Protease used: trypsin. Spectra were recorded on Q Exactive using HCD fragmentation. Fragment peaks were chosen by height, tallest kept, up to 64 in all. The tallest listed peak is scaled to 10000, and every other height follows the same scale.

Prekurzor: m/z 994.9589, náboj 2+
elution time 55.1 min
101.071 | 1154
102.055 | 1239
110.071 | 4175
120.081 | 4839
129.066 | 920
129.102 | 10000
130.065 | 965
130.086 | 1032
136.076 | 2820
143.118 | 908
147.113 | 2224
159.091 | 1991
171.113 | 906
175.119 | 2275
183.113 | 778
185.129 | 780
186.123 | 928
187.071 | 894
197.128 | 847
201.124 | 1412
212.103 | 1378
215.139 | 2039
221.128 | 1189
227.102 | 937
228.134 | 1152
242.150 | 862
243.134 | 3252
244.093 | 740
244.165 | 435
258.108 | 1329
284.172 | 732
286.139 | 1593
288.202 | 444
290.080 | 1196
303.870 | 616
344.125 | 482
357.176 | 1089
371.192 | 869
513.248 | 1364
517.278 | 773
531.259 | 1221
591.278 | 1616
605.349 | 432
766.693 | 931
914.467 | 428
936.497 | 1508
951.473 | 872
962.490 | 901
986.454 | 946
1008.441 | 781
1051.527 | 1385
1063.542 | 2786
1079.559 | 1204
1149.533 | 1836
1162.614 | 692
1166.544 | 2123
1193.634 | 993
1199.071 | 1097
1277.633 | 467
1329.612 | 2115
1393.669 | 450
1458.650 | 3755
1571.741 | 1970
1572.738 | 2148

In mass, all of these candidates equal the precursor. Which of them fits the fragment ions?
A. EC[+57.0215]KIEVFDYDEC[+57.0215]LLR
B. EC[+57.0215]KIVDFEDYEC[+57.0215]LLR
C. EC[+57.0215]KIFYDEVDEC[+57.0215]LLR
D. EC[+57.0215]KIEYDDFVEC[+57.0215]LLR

(D)
Matched b and y ions: 7 for A, 6 for B, 6 for C and 10 for D.

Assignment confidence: 0.99
Fragment annotation: imm(F) (120.081), y(11) (1458.650), imm(Y) (136.076), y(1) (175.119), y(12) iso1 (1572.738), y(9) (1166.544), y(10) (1329.612), y(12) (1571.741), y(9)-NH3 (1149.533), y(7) (936.497), y(8) (1051.527), b(4)-H2O (513.248), a(1) (102.055), b(4) (531.259), b(2) (290.080), y(2) (288.202)